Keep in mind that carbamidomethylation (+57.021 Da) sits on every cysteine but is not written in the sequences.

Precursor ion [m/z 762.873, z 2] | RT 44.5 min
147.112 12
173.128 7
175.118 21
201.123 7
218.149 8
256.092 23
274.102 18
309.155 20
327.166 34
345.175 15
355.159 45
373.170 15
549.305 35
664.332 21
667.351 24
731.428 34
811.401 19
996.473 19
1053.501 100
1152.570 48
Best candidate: EGSVVGGQFDSMLAK (0.99)
PTMs: none
Theoretical neutral mass: 1523.7290 Da
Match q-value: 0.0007
Neutral mass: 1523.731 Da
Stretches of unproven order: E1-S3, G7-Q8, S11-L13
Peak assignments: 147.112 y1 | 218.149 y2 | 549.305 y5 | 664.332 y6 | 811.401 y7 | 996.473 y9 | 1053.501 y10 | 1152.570 y11 | 274.102 b3 | 373.170 b4 | 201.123 y2-NH3 | 256.092 b3-H2O | 355.159 b4-H2O | 345.175 a4

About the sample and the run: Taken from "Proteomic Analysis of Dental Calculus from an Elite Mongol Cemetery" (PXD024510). Dental calculus demineralised and proteins extracted by SP3 modified for calculus, trypsin digestion; nanoLC on C18 HSS T3 column, Q Exactive or Q Exactive HF, data-dependent top-12 HCD. The sample: organism: Homo sapiens; material: dental calculus (archaeological); extract: SP3 protein extraction, trypsin digest. Digestion of the proteins employed trypsin.